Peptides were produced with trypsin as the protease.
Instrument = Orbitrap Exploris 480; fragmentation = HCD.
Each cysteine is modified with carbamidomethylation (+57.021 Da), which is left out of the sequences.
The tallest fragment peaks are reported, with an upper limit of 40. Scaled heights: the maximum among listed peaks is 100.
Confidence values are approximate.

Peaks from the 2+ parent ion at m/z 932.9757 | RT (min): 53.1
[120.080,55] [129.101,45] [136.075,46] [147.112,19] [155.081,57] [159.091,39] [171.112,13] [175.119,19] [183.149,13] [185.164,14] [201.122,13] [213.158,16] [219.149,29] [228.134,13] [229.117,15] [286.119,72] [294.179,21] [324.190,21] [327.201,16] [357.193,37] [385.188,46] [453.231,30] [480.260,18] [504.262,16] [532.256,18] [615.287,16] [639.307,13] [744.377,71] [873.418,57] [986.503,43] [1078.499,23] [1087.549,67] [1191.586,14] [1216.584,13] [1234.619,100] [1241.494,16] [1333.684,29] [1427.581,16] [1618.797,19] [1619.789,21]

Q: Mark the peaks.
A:
ion	m/z
y1	175.119
y7	744.377
y8	873.418
y9	986.503
y10	1087.549
y11	1234.619
y12	1333.684
y15	1618.797
b5	532.256
a2	219.149
a5	504.262
int. PG	155.081
int. PGM	286.119
int. VPGM	385.188
immonium F	120.080
y15 iso1	1619.789

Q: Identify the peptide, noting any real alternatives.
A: FVPGMVFTIEPMVNAGR - 0.99

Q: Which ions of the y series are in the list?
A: y1, y7, y8, y9, y10, y11, y12 and y15.